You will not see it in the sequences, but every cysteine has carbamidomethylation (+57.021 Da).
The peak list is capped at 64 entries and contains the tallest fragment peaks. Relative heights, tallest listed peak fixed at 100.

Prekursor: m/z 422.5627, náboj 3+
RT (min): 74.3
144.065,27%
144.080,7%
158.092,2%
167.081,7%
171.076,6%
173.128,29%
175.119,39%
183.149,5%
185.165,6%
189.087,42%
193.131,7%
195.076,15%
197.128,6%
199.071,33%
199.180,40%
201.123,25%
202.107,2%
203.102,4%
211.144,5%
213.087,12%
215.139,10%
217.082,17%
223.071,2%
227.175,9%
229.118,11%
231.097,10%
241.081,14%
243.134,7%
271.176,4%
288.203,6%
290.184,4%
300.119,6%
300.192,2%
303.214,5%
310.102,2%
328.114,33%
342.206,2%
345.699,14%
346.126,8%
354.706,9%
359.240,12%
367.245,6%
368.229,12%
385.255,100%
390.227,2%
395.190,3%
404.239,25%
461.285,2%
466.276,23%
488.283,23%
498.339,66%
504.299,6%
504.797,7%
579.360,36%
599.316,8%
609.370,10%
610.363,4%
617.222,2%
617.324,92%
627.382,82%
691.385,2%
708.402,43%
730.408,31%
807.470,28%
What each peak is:
- y1 +R, 175.119
- y2 +K, 303.214
- y3 +Y, 466.276
- y4 +I, 579.360
- y4²⁺, 290.184
- y5 +E, 708.402
- y5²⁺, 354.706
- y6 +V, 807.470
- y6²⁺, 404.239
- y8²⁺ +SL, 504.299
- b3 +EES, 346.126
- y1-NH3, 158.092
- y5-NH3, 691.385
- y5-H2O²⁺, 345.699
- b2-H2O, 241.081
- b3-H2O, 328.114
- a2, 231.097
- internal SLV, 300.192
- y8²⁺ isotope, 504.797
Call: EESLVEIYKR
Assignment confidence: 0.99
Modified residues: none
Elemental formula: C56H92N14O19
Monoisotopic mass: 1264.6663 Da
Precursor error: -0.0 ppm
Matched intensity: 28%
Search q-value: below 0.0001
Source protein: DNA-directed RNA polymerase subunit beta (rpoB, Q6MJ09)
Position in protein: 380-389
Organism: Bdellovibrio bacteriovorus
Precursor neutral mass: 1264.666 Da
Another precursor seems to contribute: LLEEALR [z=2] - b2 227.175, y2 288.203, y3 359.240, y4 488.283, y5 617.324, y6 730.408

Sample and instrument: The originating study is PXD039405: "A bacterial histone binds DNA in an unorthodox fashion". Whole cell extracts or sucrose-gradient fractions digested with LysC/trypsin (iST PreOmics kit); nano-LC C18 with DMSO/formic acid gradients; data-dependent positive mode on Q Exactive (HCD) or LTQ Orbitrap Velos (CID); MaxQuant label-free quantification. Sample conditions: organism: Bdellovibrio bacteriovorus; material: cells; extract: whole cell extract; method: Q Exactive, HCD, 120 min gradient. The digesting enzyme was trypsin. The fragmentation method was HCD.